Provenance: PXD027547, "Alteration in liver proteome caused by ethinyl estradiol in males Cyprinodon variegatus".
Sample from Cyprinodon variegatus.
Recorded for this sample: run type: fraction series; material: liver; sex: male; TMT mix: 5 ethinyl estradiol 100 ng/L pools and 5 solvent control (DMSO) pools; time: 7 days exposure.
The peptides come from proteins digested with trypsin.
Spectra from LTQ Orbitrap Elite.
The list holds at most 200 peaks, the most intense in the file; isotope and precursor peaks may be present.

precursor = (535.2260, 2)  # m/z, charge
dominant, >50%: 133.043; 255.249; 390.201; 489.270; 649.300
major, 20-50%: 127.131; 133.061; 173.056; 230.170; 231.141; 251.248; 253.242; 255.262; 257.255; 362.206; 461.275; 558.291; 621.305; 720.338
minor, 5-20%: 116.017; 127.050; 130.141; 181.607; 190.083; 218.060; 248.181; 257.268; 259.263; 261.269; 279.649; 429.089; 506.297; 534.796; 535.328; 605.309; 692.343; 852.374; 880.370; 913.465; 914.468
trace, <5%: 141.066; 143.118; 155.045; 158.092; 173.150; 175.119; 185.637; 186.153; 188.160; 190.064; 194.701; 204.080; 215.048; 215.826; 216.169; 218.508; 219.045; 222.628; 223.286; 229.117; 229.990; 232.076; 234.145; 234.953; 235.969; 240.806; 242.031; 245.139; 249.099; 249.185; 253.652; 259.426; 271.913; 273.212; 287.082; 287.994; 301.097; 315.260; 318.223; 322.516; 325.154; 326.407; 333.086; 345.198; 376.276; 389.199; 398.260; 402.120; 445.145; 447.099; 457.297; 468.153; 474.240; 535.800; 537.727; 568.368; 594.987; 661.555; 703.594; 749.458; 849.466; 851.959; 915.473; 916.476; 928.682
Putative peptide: [+229.1629]-C[+57.0215]VC[+57.0215]AC[+57.0215]GN (95%)
Mods: a TMT 6/10/11-plex tag on the N-terminus, carbamidomethylation on C1, carbamidomethylation on C3 and carbamidomethylation on C5; Chemical formula: C37[13C]4H69N12[15N]O14S3; Monoisotopic mass: 1068.4354 Da; Precursor error: +1.9 ppm; Matched intensity: 50%; Backbone bonds with an ion: 6 of 6; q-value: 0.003; Neutral mass: 1068.437 Da; Cleavage: one end was not made by the enzyme
Peak identities:
mz,ion
133.06,y1
190.08,y2
390.20,b1
489.27,b2
649.30,b3
720.34,b4
880.37,b5
173.06,y2-NH3
333.09,y3-NH3
362.21,a1
461.28,a2
621.31,a3
692.34,a4
852.37,a5
133.04,Imm-C(cam)
230.17,whole tag
127.13,tag reporter
130.14,tag reporter